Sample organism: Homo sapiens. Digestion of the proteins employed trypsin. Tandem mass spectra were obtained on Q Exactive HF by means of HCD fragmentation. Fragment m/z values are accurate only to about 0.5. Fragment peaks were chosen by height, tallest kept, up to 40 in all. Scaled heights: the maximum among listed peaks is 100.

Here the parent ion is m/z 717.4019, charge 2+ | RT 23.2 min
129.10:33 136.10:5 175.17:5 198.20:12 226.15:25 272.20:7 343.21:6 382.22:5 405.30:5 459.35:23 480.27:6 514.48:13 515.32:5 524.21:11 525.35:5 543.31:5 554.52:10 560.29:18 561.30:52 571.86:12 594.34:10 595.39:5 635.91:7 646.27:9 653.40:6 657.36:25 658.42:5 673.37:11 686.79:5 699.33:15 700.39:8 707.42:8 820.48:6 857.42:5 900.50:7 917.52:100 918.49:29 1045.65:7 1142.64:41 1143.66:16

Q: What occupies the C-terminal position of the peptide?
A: It is arginine (R).

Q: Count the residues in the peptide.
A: A total of 12 residues.

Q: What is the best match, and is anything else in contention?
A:
1. YKPQPLINHAPR (99%)

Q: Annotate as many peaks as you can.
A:
ion	m/z
y(1)	175.17
y(2)	272.20
y(3)	343.21
y(4)	480.27
y(5)	594.34
y(6)	707.42
y(7)	820.48
y(8)	917.52
y(8)++	459.35
y(9)	1045.65
y(10)	1142.64
y(10)++	571.86
y(11)++	635.91
y(8)-NH3	900.50
y(8) M+1	918.49
y(10) M+1	1143.66

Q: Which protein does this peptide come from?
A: Cyclin-dependent kinase 17 (CDK17, Q00537), residues 430 to 441.

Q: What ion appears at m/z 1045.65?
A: m/z 1045.65, ion y(9), the last 9 residues (QPLINHAPR), charge 1+.